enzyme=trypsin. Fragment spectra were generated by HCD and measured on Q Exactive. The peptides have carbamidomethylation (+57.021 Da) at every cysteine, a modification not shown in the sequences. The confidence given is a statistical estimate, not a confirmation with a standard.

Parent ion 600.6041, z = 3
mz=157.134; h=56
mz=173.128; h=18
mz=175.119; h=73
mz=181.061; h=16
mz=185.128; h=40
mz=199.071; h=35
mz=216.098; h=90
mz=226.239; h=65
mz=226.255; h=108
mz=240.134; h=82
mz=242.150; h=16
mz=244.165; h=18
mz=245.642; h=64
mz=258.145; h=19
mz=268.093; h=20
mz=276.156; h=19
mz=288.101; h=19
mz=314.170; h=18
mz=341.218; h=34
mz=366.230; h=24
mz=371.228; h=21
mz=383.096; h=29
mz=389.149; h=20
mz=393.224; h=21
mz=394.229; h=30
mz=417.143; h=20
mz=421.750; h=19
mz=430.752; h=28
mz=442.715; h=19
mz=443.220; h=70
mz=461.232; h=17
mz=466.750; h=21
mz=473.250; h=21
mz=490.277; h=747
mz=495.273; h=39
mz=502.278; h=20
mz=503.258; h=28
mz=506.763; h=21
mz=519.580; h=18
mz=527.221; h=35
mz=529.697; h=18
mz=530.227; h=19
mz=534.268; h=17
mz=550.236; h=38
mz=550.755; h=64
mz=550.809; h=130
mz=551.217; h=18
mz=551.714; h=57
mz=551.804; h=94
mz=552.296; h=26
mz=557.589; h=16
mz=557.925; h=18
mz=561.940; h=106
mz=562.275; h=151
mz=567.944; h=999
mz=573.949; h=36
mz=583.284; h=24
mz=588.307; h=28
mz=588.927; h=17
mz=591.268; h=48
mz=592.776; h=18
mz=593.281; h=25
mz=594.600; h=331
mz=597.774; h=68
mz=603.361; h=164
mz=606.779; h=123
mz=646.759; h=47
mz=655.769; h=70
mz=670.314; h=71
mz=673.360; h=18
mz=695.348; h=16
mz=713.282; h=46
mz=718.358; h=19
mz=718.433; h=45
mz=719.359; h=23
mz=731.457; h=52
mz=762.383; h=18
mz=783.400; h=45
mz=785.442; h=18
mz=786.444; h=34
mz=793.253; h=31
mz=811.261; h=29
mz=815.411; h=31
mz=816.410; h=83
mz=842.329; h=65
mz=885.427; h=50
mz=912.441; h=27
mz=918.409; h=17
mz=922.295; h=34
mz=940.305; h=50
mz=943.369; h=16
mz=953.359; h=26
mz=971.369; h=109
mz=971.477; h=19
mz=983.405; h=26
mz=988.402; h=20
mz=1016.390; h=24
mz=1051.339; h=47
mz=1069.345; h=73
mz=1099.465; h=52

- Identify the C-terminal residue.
  Arginine, R.

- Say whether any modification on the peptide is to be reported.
  Yes. To be listed: phosphorylation on S5.

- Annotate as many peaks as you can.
  - 175.119: y1
- 240.134: EK-H2O internal
- 245.642: y4(2+)
- 258.145: EK internal
- 366.230: y6(2+)
- 371.228: EKI internal
- 393.224: y3
- 421.750: y7-H2O(2+)
- 430.752: y7(2+)
- 473.250: y4-NH3
- 490.277: y4
- 495.273: y8(2+)
- 527.221: b5-H3PO4
- 550.236: b10-H3PO4(2+)
- 557.589: y14(3+)
- 557.925: y14(3+) 13C
- 567.944: p-H3PO4(3+)
- 588.307: y10(2+)
- 594.600: p-H2O(3+)
- 603.361: y5
- 606.779: b11-H3PO4(2+)
- 646.759: b11-H2O(2+)
- 655.769: b11(2+)
- 713.282: b7-H3PO4
- 731.457: y6
- 793.253: b7-H2O
- 811.261: b7
- 842.329: b8-H3PO4
- 922.295: b8-H2O
- 940.305: b8
- 971.369: b9-H3PO4
- 1051.339: b9-H2O
- 1069.345: b9
- 1099.465: b10-H3PO4

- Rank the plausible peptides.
  EDRGS(ph)GEEEKIPAFR - 99%